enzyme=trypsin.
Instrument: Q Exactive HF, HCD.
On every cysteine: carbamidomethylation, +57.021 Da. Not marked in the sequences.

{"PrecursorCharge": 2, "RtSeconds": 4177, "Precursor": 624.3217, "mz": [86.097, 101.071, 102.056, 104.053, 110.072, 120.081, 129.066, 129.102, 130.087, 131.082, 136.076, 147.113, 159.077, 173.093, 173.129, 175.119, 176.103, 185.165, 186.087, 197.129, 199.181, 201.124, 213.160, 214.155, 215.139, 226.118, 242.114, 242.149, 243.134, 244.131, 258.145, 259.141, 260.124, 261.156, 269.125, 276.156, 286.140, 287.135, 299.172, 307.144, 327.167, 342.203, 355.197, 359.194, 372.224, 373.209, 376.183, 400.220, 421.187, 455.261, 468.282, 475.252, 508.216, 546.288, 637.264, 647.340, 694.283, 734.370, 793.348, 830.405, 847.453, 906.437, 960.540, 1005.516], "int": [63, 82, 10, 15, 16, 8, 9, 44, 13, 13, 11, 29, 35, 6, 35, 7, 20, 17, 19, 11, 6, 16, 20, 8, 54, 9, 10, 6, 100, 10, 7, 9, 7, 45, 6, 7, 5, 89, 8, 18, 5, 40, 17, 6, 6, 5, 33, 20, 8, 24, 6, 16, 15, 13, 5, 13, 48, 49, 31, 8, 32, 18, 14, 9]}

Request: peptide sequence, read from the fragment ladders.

The precursor at m/z 624.3217, charge 2+, has a neutral mass of 1246.629 Da.

y ladder, read from the C-terminal end, beginning with water plus a proton (19.018):
y1 147.113: +128.095 = K
y2 307.144: +160.031 = C(+57.02)
y3 421.187: +114.043 = N
y4 508.216: +87.029 = S
y5 637.264: +129.048 = E
y6 694.283: +57.019 = G
y7 793.348: +99.065 = V
y8 906.437: +113.089 = L/I
Gap from the last y ion to MH+: 341.20 = a gap, not read here

Stepping through the b ions from the N-terminus, beginning from a proton (1.007):
b2 243.134: +242.127 = a gap consistent with E + L/I, or K + N
b3 342.203: +99.069 = V

Sequence with mass gaps: {242.127}VLVGESNCK. Leu and Ile weigh the same, so both are written L.

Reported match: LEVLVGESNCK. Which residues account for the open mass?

- LE: calculated 242.127, observed 242.127
Peptide mass: 1246.623 Da (calculated).

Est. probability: 0.99
What each peak is: L/I immonium at 86.097; E immonium at 102.056; y1-18 at 129.102; y1-17 at 130.087; y1 at 147.113; a2 at 215.139; b2 at 243.134; VGE internal at 286.140; y2 at 307.144; b3 at 342.203; y3 at 421.187; y4 at 508.216; y5 at 637.264; y6 at 694.283; y7 at 793.348; y8 at 906.437
Likely co-fragmented peptide: TGQLLSTAVDNK (2+, m/z 623.84): b2 at 159.077; y2 at 261.156; b3 at 287.135; y3 at 376.183; b4 at 400.220; y4 at 475.252; y5 at 546.288; y6 at 647.340; y7 at 734.370; y8 at 847.453; y9 at 960.540